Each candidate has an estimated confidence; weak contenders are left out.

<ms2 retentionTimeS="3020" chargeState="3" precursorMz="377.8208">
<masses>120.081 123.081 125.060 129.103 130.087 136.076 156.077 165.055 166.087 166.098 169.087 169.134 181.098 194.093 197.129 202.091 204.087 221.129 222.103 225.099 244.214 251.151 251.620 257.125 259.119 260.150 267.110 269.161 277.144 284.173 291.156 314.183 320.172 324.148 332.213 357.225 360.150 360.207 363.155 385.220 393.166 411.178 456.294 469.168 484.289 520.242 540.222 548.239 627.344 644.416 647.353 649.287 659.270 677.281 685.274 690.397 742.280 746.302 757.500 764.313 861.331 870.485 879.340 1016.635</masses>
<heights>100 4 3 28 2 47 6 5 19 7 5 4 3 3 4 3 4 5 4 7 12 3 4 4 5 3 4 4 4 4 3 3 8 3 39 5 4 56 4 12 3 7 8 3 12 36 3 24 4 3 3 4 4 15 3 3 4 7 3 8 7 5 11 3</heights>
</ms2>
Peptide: HSWHESDSF, firm, 99%
PTMs: none
Mass error: -1.0 ppm
Backbone bonds with an ion: 7 of 8
Source protein: G patch domain-containing protein 2-like (GPATCH2L, Q9NWQ4)
Residues: 109-117
Taxon: Homo sapiens
Order taken from the database: H1-S2
Assignments: 166.087 = y1 | 225.099 = b2 | 411.178 = b3 | 548.239 = b4 | 677.281 = b5 | 764.313 = b6 | 879.340 = b7 | 393.166 = b3-18 | 659.270 = b5-18 | 746.302 = b6-18 | 861.331 = b7-18 | 520.242 = a4 | 649.287 = a5 | 469.168 = internal HESD | 540.222 = internal SWHE | 120.081 = immonium F

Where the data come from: Sample: Homo sapiens. The peptides were measured without protease digestion. Data were collected on orbitrap.